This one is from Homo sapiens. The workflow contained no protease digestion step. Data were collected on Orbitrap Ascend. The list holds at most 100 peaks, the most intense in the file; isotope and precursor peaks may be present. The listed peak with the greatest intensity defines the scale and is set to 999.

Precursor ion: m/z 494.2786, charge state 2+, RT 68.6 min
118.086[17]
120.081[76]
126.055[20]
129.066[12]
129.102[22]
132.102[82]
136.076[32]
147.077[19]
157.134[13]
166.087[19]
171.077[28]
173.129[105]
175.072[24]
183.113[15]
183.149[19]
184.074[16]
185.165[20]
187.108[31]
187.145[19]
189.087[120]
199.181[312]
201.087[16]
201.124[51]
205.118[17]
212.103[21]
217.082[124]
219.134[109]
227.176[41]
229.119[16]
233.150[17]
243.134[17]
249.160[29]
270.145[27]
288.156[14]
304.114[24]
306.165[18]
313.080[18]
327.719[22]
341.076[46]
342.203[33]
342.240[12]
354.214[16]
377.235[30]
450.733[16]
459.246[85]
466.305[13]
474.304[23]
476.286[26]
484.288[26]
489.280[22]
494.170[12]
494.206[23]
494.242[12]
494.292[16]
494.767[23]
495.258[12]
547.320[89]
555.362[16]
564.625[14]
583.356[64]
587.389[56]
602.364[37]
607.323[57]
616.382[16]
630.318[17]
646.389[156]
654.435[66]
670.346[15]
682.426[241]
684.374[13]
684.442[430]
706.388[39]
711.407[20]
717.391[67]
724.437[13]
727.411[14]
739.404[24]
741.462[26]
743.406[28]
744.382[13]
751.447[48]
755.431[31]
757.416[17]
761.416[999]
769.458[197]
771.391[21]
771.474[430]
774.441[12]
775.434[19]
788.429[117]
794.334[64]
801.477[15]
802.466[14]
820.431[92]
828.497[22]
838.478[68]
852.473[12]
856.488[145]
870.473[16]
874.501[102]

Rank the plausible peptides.
SESPIRISV (confidence 0.99)

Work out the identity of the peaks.
y1 at 118.086; y2 at 205.118; y4 at 474.304; y5 at 587.389; y6 at 684.442; y7 at 771.474; b2 at 217.082; b3 at 304.114; b6 at 670.346; b8 at 870.473; y2-H2O at 187.108; y7-H2O++ at 377.235; a2 at 189.087

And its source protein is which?
Pro-neuregulin-1, membrane-bound isoform (NRG1, Q02297), residues 150 to 158.

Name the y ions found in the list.
y1, y2, y4, y5, y6 and y7.

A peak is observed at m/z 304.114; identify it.
Identity of m/z 304.114: b3 - the first 3 residues (SES), charge 1+.